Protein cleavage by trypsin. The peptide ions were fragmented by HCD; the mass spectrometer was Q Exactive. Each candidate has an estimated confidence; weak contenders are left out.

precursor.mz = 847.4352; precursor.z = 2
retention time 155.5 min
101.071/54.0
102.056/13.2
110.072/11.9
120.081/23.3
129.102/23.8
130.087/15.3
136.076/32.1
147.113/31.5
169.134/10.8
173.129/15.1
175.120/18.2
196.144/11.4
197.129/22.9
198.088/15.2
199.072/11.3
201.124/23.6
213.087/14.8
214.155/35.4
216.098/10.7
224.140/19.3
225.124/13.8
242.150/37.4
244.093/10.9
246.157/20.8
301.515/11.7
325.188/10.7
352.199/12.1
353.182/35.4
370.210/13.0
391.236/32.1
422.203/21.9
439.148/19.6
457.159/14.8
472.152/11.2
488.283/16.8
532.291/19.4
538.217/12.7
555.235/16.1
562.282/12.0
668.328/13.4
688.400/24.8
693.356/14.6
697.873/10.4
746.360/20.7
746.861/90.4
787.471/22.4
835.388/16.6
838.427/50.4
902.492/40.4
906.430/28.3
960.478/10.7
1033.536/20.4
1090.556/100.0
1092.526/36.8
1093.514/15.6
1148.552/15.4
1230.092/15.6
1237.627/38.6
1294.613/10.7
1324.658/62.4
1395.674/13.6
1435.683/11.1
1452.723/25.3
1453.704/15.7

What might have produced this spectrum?
* QLQSFGMDVTVLEAR (prob. 99%)

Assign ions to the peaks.
175.120,y1 +R
246.157,y2 +A
488.283,y4 +LE
688.400,y6 +TV
787.471,y7 +V
902.492,y8 +D
1033.536,y9 +M
1090.556,y10 +G
1237.627,y11 +F
1324.658,y12 +S
1452.723,y13 +Q
242.150,b2 +QL
370.210,b3 +Q
1435.683,y13-NH3
224.140,b2-H2O
225.124,b2-NH3
352.199,b3-H2O
353.182,b3-NH3
101.071,a1
214.155,a2
838.427,precursor-H2O++
173.129,int(VT-CO)
198.088,int(QS-H2O)
201.124,int(VT)
216.098,int(QS)
102.056,immonium E
120.081,immonium F

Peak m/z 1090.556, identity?
m/z 1090.556 is y10: the last 10 residues (GMDVTVLEAR), charge 1+.

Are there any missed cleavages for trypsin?
Zero missed sites.

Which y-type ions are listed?
y1, y2, y4, y6, y7, y8, y9, y10, y11, y12 and y13.